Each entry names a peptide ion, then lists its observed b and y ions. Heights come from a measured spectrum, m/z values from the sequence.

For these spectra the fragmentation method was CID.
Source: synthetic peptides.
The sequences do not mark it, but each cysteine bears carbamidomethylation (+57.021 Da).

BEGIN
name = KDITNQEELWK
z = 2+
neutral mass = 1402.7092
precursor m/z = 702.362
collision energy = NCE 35
- 244.129/10 b2
- 333.192/35 y2
- 357.213/13 b3
- 446.276/30 y3
- 458.261/7 b4
- 473.735/2 y7++
- 479.727/2 b8++
- 524.259/1 y8++
- 536.269/2 b9++
- 572.304/6 b5
- 575.319/32 y4
- 629.309/12 b10++
- 638.314/3 y10++
- 829.405/20 b7
- 832.420/22 y6
- 946.463/51 y7
- 958.448/36 b8
- 1047.510/77 y8
- 1071.532/86 b9
- 1160.595/50 y9
- 1257.611/54 b10
- 1275.622/100 y10
END

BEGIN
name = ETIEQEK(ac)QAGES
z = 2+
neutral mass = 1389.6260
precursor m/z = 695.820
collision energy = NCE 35
- 231.098/2 b2
- 235.092/3 y2
- 292.114/9 y3
- 344.182/7 b3
- 363.151/12 y4
- 395.682/1 y7++
- 450.719/2 b7++
- 459.712/2 y8++
- 473.224/16 b4
- 491.210/25 y5
- 514.748/6 b8++
- 524.233/2 y9++
- 550.267/18 b9++
- 578.778/29 b10++
- 580.775/2 y10++
- 601.283/20 b5
- 631.299/3 y11++
- 643.299/100 b11++
- 661.315/27 y6
- 730.325/27 b6
- 790.358/20 y7
- 900.431/43 b7
- 918.416/17 y8
- 1028.490/34 b8
- 1047.459/16 y9
- 1099.527/37 b9
- 1156.548/11 b10
- 1160.543/1 y10
- 1285.591/1 b11
END

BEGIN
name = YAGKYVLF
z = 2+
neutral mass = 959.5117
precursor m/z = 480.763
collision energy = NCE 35
- 166.086/40 y1
- 235.108/34 b2
- 279.170/17 y2
- 292.129/1 b3
- 398.224/23 b7++
- 420.224/4 b4
- 541.302/2 y4
- 583.287/2 b5
- 669.397/2 y5
- 682.356/29 b6
- 726.419/99 y6
- 795.440/100 b7
- 797.456/14 y7
END

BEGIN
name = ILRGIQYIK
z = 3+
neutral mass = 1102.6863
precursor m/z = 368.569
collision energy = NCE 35
- 147.113/2 y1
- 227.175/3 b2
- 260.197/1 y2
- 276.163/2 y4++
- 277.195/2 b5++
- 332.705/2 y5++
- 341.224/5 b6++
- 423.260/16 y3
- 439.266/27 y7++
- 440.298/16 b4
- 495.808/100 y8++
- 551.319/11 y4
- 553.382/4 b5
- 844.504/1 b7
END

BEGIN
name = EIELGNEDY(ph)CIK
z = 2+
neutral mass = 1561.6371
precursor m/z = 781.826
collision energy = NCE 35
- 243.134/5 b2
- 260.197/2 y2
- 372.177/8 b3
- 420.228/10 y3
- 454.167/2 y6++
- 485.261/7 b4
- 511.188/5 y7++
- 539.699/7 y8++
- 542.282/6 b5
- 596.241/55 y9++
- 656.325/5 b6
- 660.763/55 y10++
- 663.257/23 y4
- 717.305/7 y11++
- 900.395/5 b8
- 907.327/14 y6
- 1021.370/31 y7
- 1078.391/100 y8
- 1143.424/4 b9
- 1191.475/40 y9
- 1303.455/3 b10
- 1320.518/9 y10
- 1416.539/12 b11
END

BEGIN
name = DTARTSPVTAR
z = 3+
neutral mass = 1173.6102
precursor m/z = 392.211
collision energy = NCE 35
- 174.106/2 y3++
- 217.082/14 b2
- 246.156/4 y2
- 272.166/100 y5++
- 315.682/4 y6++
- 316.654/49 b6++
- 347.204/50 y3
- 365.180/21 b7++
- 366.206/2 y7++
- 414.714/31 b8++
- 444.220/7 b4
- 446.272/12 y4
- 465.238/5 b9++
- 479.775/61 y9++
- 530.299/1 y10++
- 543.325/47 y5
- 545.268/2 b5
- 632.300/33 b6
END

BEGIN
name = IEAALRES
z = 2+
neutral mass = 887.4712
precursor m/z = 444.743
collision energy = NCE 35
- 235.092/1 y2
- 243.134/48 b2
- 314.171/11 b3
- 385.208/9 b4
- 388.201/6 y7++
- 391.194/10 y3
- 392.222/13 b7++
- 498.292/4 b5
- 504.278/14 y4
- 575.315/16 y5
- 646.352/100 y6
- 654.393/6 b6
- 775.394/6 y7
- 783.436/3 b7
END

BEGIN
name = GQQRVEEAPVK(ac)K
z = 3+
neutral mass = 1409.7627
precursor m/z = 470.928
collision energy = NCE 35
- 147.113/1 y1
- 186.087/11 b2
- 257.173/34 y4++
- 285.161/3 b5++
- 292.692/9 y5++
- 314.146/2 b3
- 317.218/3 y2
- 349.683/17 b6++
- 357.213/3 y6++
- 414.204/16 b7++
- 416.287/5 y3
- 421.735/3 y7++
- 449.723/87 b8++
- 498.249/4 b9++
- 513.340/100 y4
- 549.319/10 y9++
- 569.315/4 b5
- 584.377/18 y5
- 613.349/61 y10++
- 632.836/14 b11++
- 698.358/5 b6
- 713.419/18 y6
- 827.401/6 b7
- 842.462/4 y7
- 898.438/9 b8
END

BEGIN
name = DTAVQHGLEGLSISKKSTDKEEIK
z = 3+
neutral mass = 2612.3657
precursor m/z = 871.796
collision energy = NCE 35
- 260.197/3 y2
- 288.119/5 b3
- 326.656/1 b6++
- 387.187/9 b4
- 389.239/3 y3
- 515.246/3 b5
- 518.282/5 y4
- 539.293/5 y9++
- 561.283/2 b11++
- 603.340/2 y10++
- 604.799/3 b12++
- 646.377/38 y5
- 652.305/15 b6
- 661.341/2 b13++
- 703.398/4 y12++
- 704.857/3 b14++
- 709.326/5 b7
- 746.914/8 y13++
- 761.404/5 y6
- 768.904/3 b15++
- 803.457/8 y14++
- 822.410/13 b8
- 831.967/17 y15++
- 832.952/28 b16++
- 862.452/23 y7
- 876.468/2 b17++
- 896.489/9 y16++
- 926.992/4 b18++
- 949.484/33 y8
- 951.453/19 b9
- 953.031/11 y17++
- 981.541/88 y18++
- 984.505/44 b19++
- 1008.474/6 b10
- 1048.553/7 b20++
- 1050.071/100 y19++
- 1077.579/25 y9
- 1113.074/4 b21++
- 1114.100/43 y20++
- 1121.559/11 b11
- 1163.634/13 y21++
- 1177.595/49 b22++
- 1199.153/8 y22++
- 1205.674/4 y10
- 1208.591/5 b12
- 1234.137/23 b23++
- 1292.706/7 y11
- 1321.675/3 b13
- 1405.790/1 y12
- 1408.707/3 b14
- 1492.822/2 y13
- 1536.802/2 b15
END

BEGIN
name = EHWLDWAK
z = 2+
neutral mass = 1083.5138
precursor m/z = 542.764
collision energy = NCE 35
- 218.150/3 y2
- 267.109/19 b2
- 404.229/40 y3
- 453.188/12 b3
- 478.243/20 y7++
- 519.256/26 y4
- 566.272/2 b4
- 632.340/35 y5
- 681.299/13 b5
- 818.420/100 y6
- 867.378/2 b6
- 938.416/6 b7
END